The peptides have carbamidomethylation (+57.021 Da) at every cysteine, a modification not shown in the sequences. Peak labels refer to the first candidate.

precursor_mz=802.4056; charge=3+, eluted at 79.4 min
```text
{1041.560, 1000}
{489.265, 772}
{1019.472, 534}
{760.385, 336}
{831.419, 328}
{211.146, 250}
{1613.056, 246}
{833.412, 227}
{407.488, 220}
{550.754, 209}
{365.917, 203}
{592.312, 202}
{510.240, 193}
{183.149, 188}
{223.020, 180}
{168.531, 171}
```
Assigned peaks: y11 (1041.560) | y5 (489.265) | b9 (1019.472) | y8 (760.385) | y9 (831.419) | b7 (833.412) | b9²⁺ (510.240)
Possible peptides:
1. FSRDDVIGEVM[Oxidation]VPLAGVDPSTGK 90%
Theoretical neutral mass: 2404.1944 Da
Precursor error: +0.2 ppm
Explained intensity: 64%
Cleavages seen: 6 of 22
Taxon: Rattus norvegicus
Order taken from the database: F1-I7, G8-E9, V10-V12, P13-L14, G16-D18, P19-K23

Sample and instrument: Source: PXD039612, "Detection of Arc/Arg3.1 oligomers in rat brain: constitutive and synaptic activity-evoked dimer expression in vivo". The sample derives from Rattus norvegicus. The proteins had been digested by trypsin. Peptides were fragmented with HCD and the spectra were recorded on Orbitrap Exploris 480.